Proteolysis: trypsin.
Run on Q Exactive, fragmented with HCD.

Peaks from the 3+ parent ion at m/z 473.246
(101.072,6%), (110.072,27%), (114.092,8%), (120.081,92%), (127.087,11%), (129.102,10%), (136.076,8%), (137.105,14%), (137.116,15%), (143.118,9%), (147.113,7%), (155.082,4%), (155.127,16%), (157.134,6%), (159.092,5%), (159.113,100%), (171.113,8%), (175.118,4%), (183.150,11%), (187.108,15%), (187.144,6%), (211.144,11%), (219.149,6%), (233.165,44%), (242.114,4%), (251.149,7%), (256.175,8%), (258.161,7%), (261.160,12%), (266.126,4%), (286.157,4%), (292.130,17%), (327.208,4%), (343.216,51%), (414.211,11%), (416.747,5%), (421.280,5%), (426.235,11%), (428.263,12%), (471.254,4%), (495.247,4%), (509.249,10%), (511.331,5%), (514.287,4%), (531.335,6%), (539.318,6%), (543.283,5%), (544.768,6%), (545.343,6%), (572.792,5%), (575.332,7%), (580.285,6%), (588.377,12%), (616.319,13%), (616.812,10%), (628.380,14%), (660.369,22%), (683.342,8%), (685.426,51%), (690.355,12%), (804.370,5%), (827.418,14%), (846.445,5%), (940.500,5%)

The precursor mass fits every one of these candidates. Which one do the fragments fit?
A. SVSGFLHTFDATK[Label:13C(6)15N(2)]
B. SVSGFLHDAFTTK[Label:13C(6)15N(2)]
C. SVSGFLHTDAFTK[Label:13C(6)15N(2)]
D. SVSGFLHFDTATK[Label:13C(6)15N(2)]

Choice D, SVSGFLHFDTATK[Label:13C(6)15N(2)].

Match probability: 99%
Fragment annotation: imm H 110.072, imm F 120.081, y1-H2O 137.116, y1 155.127, a2 159.113, b2 187.108, internal-FL-CO 233.165, internal-LH 251.149, y2 256.175, internal-FL 261.160, internal-SGF 292.130, y3 327.208, y7^2 414.211, y4 428.263, y5 543.283, y10^2 572.792, y11^2 616.319, y6 690.355, y7 827.418, y8 940.500